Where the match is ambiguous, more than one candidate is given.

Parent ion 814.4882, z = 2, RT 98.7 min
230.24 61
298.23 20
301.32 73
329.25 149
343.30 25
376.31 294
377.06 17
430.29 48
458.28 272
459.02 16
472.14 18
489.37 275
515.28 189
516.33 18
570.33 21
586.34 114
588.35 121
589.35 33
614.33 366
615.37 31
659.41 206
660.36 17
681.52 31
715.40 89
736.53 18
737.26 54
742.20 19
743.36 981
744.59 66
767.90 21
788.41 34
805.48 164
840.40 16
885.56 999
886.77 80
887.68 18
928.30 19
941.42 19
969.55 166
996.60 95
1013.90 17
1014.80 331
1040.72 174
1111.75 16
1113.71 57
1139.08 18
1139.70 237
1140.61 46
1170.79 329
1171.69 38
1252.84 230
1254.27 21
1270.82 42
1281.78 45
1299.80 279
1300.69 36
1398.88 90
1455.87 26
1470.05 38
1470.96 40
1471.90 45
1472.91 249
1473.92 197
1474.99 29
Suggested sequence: (tmt)-VEGVEPEAVIK(tmt) - secure
Molecular formula: C68[13C]8H128N14[15N]2O22
Share of listed intensity explained: 83%
From protein: ATP-dependent RNA helicase DOB1 (PAPYR_3393, A0ABQ8UMG4)
Position in protein: 591-601
Neutral mass: 1626.962 Da
What each peak is:
  301.32 a1
  329.25 b1
  376.31 y1
  430.29 a2
  458.28 b2
  489.37 y2
  515.28 b3
  516.33 b3 iso1
  586.34 a4
  588.35 y3
  589.35 y3 iso1
  614.33 b4
  615.37 b4 iso1
  659.41 y4
  660.36 y4 iso1
  715.40 a5
  743.36 b5
  788.41 y5
  805.48 prec-H2O 2+
  840.40 b6
  885.56 y6
  969.55 b7
  996.60 y7-H2O
  1014.80 y7
  1040.72 b8
  1113.71 y8
  1139.70 b9
  1140.61 b9 iso1
  1170.79 y9
  1171.69 y9 iso1
  1252.84 b10
  1281.78 y10-H2O
  1299.80 y10
  1300.69 y10 iso1

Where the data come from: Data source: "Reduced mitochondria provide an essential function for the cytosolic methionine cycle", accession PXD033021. Taxon: Paratrimastix pyriformis. Sample conditions: material: cells; tmt channels: differential centrifugation subcellular fractions (LOPIT). Proteins were subjected to digestion with trypsin. Tandem mass spectra were obtained on Orbitrap Fusion by means of CID fragmentation. MS2 resolution: low (0.5 m/z tolerance).